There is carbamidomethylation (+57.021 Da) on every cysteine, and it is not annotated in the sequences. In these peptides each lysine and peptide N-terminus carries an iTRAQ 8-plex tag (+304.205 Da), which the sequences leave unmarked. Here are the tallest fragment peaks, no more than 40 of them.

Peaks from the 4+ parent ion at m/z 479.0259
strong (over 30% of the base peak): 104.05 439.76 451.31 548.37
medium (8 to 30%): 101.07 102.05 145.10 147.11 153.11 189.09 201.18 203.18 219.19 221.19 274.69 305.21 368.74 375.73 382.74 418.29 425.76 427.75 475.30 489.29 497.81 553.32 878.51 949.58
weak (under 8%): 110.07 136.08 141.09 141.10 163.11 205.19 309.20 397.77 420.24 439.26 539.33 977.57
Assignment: RGVFNVQMEPK - confident
Elemental formula: C71[13C]14H141N23[15N]2O22S
Theoretical neutral mass: 1912.0814 Da
Error: -3.6 ppm
Matched intensity: 58%
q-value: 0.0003
Precursor neutral mass: 1912.074 Da
Order not shown by the fragments: R1-V3, M8-E9
Identified fragments: b5++ at 439.76 | imm(M) at 104.05 | y2 at 548.37 | y1 at 451.31 | b5 at 878.51 | imm(E) at 102.05 | imm(Q) at 101.07 | b6++ at 489.29 | y2++ at 274.69 | b7++ at 553.32 | a6 at 949.58 | b4++ at 382.74 | intact tag at 305.21 | b6 at 977.57 | b3++ at 309.20

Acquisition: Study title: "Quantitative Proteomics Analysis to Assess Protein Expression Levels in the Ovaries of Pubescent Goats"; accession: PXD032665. Sampled organism(s): Capra hircus. Digestion: trypsin. MS used: Q Exactive HF.